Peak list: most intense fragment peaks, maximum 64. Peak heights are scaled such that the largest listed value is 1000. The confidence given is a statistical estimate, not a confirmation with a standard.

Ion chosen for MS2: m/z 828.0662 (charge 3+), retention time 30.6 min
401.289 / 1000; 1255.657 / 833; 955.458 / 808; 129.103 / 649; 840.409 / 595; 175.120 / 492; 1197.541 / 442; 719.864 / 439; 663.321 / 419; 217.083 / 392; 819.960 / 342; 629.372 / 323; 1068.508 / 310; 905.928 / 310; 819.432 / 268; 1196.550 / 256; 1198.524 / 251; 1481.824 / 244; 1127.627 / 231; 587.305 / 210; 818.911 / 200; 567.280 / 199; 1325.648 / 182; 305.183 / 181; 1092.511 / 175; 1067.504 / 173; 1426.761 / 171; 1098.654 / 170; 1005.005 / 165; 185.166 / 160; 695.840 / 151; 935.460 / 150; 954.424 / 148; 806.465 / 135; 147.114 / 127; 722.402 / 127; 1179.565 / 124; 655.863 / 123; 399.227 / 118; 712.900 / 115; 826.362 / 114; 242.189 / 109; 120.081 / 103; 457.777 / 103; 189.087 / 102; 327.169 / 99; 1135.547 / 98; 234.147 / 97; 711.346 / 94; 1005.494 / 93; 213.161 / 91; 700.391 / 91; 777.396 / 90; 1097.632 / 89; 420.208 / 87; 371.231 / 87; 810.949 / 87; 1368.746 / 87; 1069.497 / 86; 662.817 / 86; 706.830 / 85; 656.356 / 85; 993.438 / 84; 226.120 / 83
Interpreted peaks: -
Best match: none found
Neutral mass: 2481.177 Da

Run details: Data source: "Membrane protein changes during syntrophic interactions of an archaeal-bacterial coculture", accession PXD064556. The study covers Nitratidesulfovibrio vulgaris str. Hildenborough and Methanococcus maripaludis S2. Sample details: material: whole cells; medium: CCMA medium, anaerobic, 37 °C; time: stationary phase. Proteolysis: trypsin. Instrument = Orbitrap Exploris 480; fragmentation = HCD.